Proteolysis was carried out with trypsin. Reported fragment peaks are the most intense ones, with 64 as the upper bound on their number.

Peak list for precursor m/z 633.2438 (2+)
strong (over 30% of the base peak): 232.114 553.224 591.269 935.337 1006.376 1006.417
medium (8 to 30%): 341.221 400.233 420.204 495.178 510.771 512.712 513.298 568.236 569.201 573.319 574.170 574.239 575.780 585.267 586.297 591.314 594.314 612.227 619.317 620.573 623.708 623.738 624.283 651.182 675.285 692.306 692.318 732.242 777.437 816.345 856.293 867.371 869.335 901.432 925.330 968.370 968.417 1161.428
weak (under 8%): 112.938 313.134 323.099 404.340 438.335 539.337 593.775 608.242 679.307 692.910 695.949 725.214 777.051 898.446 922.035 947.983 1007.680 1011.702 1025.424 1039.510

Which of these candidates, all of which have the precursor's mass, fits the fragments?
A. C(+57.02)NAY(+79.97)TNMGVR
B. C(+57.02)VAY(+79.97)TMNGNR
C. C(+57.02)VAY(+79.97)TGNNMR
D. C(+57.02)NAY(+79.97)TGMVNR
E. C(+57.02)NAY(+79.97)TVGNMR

C(+57.02)VAY(+79.97)TGNNMR, listed as C.

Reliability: very high
Identified fragments:
- a2, 232.114
- b3-H2O, 313.134
- y3, 420.204
- y8-NH3(2+), 495.178
- y9(2+), 553.224
- b4, 574.170
- y5-NH3, 574.239
- y5, 591.269
- y6-NH3, 675.285
- y6, 692.318
- b6, 732.242
- y7, 935.337
- y8, 1006.376